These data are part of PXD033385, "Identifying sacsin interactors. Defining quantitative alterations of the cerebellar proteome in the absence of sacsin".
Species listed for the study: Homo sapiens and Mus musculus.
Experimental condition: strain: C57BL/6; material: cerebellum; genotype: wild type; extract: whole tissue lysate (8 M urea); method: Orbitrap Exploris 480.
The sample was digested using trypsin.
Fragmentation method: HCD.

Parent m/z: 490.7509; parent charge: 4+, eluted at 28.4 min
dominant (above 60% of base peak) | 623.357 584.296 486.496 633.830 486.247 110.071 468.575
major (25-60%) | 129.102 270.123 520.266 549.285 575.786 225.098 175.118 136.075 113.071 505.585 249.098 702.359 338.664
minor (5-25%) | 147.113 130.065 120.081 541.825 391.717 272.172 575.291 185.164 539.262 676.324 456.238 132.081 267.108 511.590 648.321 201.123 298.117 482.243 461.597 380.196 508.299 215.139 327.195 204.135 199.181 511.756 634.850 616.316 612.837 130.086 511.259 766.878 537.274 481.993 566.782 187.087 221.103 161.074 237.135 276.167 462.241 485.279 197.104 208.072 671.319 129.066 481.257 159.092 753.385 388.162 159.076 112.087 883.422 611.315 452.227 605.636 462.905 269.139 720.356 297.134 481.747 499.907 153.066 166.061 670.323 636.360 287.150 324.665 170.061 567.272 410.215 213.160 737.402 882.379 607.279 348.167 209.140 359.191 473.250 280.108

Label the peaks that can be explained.
mz,ion
110.07,imm. H
112.09,imm. R-NH3
159.09,imm. W
175.12,y1
209.14,HV-CO internal
237.14,HV internal
249.10,EH-H2O internal
267.11,EH internal
272.17,y2
287.15,a2
297.13,b2-H2O
298.12,b2-NH3
327.20,y5++
338.66,b5-H2O++
391.72,y6++
410.22,b3-H2O
452.23,b7-H2O++
456.24,y7++
468.58,y11+++
486.25,parent-H2O++++
486.50,parent-NH3++++
508.30,y4-NH3
511.26,y8-H2O++
511.59,y12+++
511.76,y8-NH3++
520.27,y8++
539.26,b4-H2O
549.29,y13+++
575.29,y9-H2O++
575.79,y9-NH3++
584.30,y9++
611.32,y14+++
633.83,y10++
636.36,y5-NH3
676.32,b5-H2O
702.36,y11++
766.88,y12++

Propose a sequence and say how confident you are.
QWLEHVQQEEQPRPR
Confidence: very high
Next best: none

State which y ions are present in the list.
y1, y2, y5, y6, y7, y8, y9, y10, y11, y12, y13 and y14.

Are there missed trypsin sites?
No site was missed.

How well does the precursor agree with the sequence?
The theoretical value, m/z 490.7501, yields a relative error of +1.7 ppm.

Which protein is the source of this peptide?
Intersectin-1 (Itsn1, Q9Z0R4, Mus musculus), residues 658 to 672.